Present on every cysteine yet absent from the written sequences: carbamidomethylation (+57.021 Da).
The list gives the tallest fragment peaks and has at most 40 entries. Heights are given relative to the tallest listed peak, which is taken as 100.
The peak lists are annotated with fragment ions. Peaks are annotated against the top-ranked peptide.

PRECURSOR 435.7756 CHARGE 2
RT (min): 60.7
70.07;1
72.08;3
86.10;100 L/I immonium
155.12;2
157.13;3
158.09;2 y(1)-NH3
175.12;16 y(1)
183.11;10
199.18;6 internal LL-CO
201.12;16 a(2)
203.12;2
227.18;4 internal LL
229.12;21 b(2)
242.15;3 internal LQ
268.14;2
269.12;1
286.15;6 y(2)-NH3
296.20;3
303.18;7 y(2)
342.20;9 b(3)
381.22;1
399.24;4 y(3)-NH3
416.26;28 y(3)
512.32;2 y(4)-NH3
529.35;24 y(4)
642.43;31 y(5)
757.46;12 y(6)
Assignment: LDLLLQR
Estimated probability: 0.99
PTMs: none | Elemental formula: C39H71N11O11 | Theoretical neutral mass: 869.5335 Da | Intensity explained: 91% | Cleavages seen: 6 of 6 | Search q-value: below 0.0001 | Observed mass: 869.537 Da | Order not shown by the fragments: none

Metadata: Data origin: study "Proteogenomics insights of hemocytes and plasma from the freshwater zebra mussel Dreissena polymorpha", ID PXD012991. Biological source: Dreissena polymorpha. The digestion used trypsin. The measurements were made on Q Exactive.